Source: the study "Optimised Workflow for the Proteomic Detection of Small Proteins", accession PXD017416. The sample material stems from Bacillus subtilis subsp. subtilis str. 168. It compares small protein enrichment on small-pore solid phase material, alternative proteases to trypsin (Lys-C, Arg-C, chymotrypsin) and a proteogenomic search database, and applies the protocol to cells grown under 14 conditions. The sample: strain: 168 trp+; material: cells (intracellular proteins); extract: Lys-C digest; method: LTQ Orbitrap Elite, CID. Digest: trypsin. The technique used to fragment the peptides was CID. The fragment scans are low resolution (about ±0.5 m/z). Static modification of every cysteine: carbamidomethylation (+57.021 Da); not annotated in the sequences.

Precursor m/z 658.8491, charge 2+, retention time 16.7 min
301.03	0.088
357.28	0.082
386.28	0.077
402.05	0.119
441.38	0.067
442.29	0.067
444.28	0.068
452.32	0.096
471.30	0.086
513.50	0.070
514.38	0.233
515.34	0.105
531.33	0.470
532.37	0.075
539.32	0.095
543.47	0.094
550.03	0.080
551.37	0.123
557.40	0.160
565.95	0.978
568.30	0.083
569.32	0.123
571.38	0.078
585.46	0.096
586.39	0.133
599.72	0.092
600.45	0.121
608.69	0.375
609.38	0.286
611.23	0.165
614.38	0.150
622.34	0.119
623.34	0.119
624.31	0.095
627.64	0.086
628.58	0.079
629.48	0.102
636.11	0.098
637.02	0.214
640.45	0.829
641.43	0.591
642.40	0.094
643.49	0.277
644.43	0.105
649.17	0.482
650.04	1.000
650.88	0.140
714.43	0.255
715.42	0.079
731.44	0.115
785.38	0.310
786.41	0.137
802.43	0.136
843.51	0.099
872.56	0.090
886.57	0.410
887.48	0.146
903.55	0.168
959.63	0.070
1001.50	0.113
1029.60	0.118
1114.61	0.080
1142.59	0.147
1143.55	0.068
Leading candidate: GENLTAAESRIR (secure, 99%)
Mods: none
Formula: C53H93N19O20
Precursor error: -0.6 ppm
Intensity explained: 40%
Species: Bacillus subtilis
Measured neutral mass: 1315.684 Da
Specificity: one end was not made by the enzyme
Residues whose order the peaks leave open: G1-E2, A7-E8
Fragment ions: 650.04 -> prec-H2O^2 | 565.95 -> y10^2 | 531.33 -> y4 | 714.43 -> y6-NH3 | 514.38 -> y4-NH3 | 903.55 -> y8 | 1142.59 -> b11 | 802.43 -> y7 | 586.39 -> b6 | 569.32 -> b6-NH3 | 402.05 -> y7^2 | 1029.60 -> b10 | 731.44 -> y6 | 1001.50 -> a10 | 452.32 -> y8^2 | 301.03 -> b3 | 568.30 -> b6-H2O | 1114.61 -> a11 | 715.42 -> y6-NH3 M+1 | 386.28 -> a4 | 532.37 -> y4 M+1 | 444.28 -> y3 | 1143.55 -> b11 M+1